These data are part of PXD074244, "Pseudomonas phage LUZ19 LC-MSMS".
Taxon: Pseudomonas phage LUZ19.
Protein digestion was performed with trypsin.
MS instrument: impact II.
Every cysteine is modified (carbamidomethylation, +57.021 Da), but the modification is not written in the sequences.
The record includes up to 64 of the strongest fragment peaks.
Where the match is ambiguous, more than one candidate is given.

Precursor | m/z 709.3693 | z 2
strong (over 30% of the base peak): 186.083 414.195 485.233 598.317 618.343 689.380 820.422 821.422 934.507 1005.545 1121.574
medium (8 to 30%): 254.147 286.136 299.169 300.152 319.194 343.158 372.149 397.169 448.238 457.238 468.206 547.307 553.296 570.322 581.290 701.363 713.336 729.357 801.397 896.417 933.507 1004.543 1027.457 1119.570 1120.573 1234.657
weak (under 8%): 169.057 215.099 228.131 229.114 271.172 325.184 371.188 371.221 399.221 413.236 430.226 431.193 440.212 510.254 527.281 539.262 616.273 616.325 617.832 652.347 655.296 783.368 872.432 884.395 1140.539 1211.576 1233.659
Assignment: ANLDALMAAVETAK
Conf.: very strong, 98%
Alternative assignments: none found
Calculated monoisotopic mass: 1416.7283 Da
Mass error: -3.0 ppm
From protein: Phage particle protein (gp48, A9J7E5)
Species: Pseudomonas phage
Measured neutral mass: 1416.724 Da
Cleavage: one end was not made by the enzyme
Fragment matches: {"271.172": "a3", "299.169": "b3", "300.152": "internal LDA", "319.194": "y3", "343.158": "internal NLD", "371.188": "internal AAVE", "397.169": "b4-NH3", "413.236": "internal LDAL", "414.195": "b4", "430.226": "y4-H2O", "431.193": "internal DALM", "448.238": "y4", "457.238": "a5", "468.206": "b5-NH3", "485.233": "b5", "547.307": "y5", "570.322": "a6", "581.290": "b6-NH3", "598.317": "b6", "618.343": "y6", "689.380": "y7", "701.363": "a7", "729.357": "b7", "783.368": "b8-NH3", "820.422": "y8", "933.507": "y9", "1004.543": "y10", "1119.570": "y11"}